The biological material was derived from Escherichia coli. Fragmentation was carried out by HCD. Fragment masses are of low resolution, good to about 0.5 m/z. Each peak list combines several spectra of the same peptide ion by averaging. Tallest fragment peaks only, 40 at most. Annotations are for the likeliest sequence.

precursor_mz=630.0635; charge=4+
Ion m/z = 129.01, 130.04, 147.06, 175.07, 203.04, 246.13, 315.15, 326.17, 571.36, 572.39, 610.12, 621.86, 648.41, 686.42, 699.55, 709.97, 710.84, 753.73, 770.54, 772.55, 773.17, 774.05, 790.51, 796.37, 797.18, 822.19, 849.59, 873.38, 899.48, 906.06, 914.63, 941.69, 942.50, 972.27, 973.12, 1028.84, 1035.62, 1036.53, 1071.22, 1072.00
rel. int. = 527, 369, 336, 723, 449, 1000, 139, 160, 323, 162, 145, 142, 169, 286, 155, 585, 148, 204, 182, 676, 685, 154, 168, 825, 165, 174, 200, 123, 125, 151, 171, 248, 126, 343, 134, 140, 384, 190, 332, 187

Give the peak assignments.
246.13 → y2
796.37 → y23³⁺
175.07 → a2
772.55 → y22³⁺
709.97 → y20³⁺
129.01 → y1-H2O
203.04 → b2
972.27 → y18²⁺
147.06 → y1
571.36 → y5
753.73 → y21³⁺
770.54 → y7
822.19 → y15²⁺
914.63 → y17²⁺
648.41 → y18³⁺
572.39 → y5 iso1
699.55 → y6
610.12 → y17³⁺
1028.84 → y19²⁺
899.48 → y8

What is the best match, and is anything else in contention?
MAGMAIDGKDKGEAENEAKPIDVK
Conf.: 99%

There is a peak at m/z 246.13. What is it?
At m/z 246.13: y2, corresponding to the last 2 residues (VK), charge 1+.

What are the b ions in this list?
b2.

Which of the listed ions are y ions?
y1, y2, y5, y6, y7, y8, y15, y17, y18, y19, y20, y21, y22 and y23.

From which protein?
NADH-quinone oxidoreductase subunit I (nuoI, P0AFD6), residues 153 to 176.